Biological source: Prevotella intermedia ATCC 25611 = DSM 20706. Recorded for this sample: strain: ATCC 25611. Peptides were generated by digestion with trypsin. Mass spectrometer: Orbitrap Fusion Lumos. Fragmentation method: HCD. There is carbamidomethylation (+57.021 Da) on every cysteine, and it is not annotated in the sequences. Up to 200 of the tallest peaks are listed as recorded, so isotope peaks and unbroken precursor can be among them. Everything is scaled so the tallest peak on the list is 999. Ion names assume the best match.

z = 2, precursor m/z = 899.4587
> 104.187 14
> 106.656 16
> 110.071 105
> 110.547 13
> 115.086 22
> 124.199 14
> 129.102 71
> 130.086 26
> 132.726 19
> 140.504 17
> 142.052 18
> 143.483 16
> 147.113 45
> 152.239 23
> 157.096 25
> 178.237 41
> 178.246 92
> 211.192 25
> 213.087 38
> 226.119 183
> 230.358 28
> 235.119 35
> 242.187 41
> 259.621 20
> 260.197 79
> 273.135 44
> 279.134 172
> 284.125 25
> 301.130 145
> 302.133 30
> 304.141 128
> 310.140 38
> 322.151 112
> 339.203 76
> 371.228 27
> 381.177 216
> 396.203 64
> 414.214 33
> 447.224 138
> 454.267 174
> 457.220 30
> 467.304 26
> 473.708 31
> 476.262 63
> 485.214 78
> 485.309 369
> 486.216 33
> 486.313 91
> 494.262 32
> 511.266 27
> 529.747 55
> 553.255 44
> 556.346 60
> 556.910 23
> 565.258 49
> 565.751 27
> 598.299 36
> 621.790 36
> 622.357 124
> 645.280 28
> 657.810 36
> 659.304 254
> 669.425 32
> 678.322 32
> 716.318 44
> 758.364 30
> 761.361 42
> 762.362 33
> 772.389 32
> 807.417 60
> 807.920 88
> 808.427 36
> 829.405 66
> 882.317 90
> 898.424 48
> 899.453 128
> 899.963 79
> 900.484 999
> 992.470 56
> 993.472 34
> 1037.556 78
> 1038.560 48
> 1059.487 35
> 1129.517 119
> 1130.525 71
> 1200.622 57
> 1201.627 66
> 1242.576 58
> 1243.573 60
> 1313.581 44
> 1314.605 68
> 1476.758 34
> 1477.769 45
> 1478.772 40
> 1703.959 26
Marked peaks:
147.113	y1
260.197	y2
485.309	y4
556.346	y5
669.425	y6
1037.556	y9
1200.622	y10
1476.758	y12
807.417	y13²⁺
322.151	b3
485.214	b4
598.299	b5
761.361	b6
1242.576	b10
621.790	b10²⁺
129.102	y1-H2O
130.086	y1-NH3
242.187	y2-H2O
371.228	y3-NH3
304.141	b3-H2O
157.096	a2
457.220	a4
899.453	p²⁺
339.203	int. PQL
414.214	int. HYL
511.266	int. PHYL
110.071	imm H
486.216	b4 13C
486.313	y4 13C
762.362	b6 13C
807.920	y13²⁺ 13C
808.427	y13²⁺ 13C2
899.963	p²⁺ 13C
1038.560	y9 13C
1201.627	y10 13C
1243.573	b10 13C
1477.769	y12 13C
1478.772	y12 13C2
Sequence: SPHYLYHCALAPQLK
Estimated confidence: favoured
Close rivals: SPHYLYHCAIAPQLK, outside chance